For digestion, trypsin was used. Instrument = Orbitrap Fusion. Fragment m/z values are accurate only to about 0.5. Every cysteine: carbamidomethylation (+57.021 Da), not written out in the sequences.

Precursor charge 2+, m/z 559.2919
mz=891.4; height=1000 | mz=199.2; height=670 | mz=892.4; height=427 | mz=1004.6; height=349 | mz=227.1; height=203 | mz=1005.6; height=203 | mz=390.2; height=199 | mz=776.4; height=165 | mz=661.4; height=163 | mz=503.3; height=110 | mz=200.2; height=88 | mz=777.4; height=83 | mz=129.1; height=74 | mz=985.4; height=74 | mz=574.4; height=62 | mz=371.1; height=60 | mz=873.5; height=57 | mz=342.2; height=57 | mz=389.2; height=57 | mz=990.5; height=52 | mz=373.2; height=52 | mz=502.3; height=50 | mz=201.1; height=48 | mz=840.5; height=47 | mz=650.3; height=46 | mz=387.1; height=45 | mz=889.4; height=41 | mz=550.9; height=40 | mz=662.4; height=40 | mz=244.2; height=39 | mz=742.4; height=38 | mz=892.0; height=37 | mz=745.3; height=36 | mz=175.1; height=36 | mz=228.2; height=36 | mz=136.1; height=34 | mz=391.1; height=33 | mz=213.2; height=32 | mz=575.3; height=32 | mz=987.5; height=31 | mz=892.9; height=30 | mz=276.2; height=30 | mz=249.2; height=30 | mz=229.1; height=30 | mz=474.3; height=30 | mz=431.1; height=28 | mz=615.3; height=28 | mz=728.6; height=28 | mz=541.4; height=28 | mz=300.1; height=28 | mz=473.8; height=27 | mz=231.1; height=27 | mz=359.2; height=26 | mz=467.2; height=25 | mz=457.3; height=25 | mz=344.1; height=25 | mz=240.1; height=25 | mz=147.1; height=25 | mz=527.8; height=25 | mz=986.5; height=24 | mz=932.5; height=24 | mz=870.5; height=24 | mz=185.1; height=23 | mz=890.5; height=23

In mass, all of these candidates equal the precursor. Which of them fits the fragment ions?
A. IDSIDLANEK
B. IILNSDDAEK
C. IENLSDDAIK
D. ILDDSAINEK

D: ILDDSAINEK.

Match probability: 99%
Labelled peaks: 147.1 (y1); 276.2 (y2); 390.2 (y3); 503.3 (y4); 574.4 (y5); 661.4 (y6); 776.4 (y7); 891.4 (y8); 1004.6 (y9); 227.1 (b2); 342.2 (b3); 457.3 (b4); 615.3 (b6); 129.1 (y1-H2O); 373.2 (y3-NH3); 873.5 (y8-H2O); 987.5 (y9-NH3); 199.2 (a2); 391.1 (y3 13C); 662.4 (y6 13C); 777.4 (y7 13C); 1005.6 (y9 13C)